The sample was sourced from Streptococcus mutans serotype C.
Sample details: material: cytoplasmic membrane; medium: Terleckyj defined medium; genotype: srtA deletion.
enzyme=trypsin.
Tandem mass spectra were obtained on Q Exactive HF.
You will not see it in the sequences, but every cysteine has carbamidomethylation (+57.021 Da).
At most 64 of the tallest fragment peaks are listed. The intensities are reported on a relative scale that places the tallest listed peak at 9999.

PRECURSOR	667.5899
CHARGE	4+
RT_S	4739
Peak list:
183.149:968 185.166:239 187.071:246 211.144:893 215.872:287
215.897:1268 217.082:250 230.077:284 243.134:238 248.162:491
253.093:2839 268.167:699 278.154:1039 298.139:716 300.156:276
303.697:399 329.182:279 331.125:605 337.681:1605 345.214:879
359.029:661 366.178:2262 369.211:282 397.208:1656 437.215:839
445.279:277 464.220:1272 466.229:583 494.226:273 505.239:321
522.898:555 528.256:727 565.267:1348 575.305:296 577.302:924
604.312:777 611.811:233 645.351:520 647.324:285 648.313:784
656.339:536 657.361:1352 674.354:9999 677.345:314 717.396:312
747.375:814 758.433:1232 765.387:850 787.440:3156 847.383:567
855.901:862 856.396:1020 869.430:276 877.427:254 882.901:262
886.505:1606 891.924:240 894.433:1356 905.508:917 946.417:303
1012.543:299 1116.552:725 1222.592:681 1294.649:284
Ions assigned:
278.154  y2 +MK
464.220  y4 +GE
577.302  y5 +L
674.354  y6 +P
337.681  y6++
787.440  y7 +I
886.505  y8 +V
253.093  b2 +DH
366.178  b3 +L
437.215  b4 +A
565.267  b5 +Q
765.387  b7 +TV
894.433  b8 +E
611.811  b11++ +KAE
647.324  b12++ +A
855.901  b16++
656.339  y6-H2O
648.313  b6-H2O
747.375  b7-H2O
847.383  b16-NH3++
882.901  b17-NH3++
183.149  int(IP-CO)
187.071  int(DA)
211.144  int(IP)
230.077  int(ND)
268.167  int(PLG)
300.156  int(LGE)
329.182  int(QTV)
331.125  int(TND)
397.208  int(PLGE)
856.396  b16++ isotope
Candidates:
#1 DHLAQTVEKAEASTNDAVIPLGEMK (very high)
Modifications: none | Elemental formula: C113H187N31O41S | Precursor mass error: +3.1 ppm | Taxon: Streptococcus mutans | Measured neutral mass: 2666.330 Da | Order taken from the database: D1-H2, T6-V7, K9-E11, S13-D16, G22-E23, M24-K25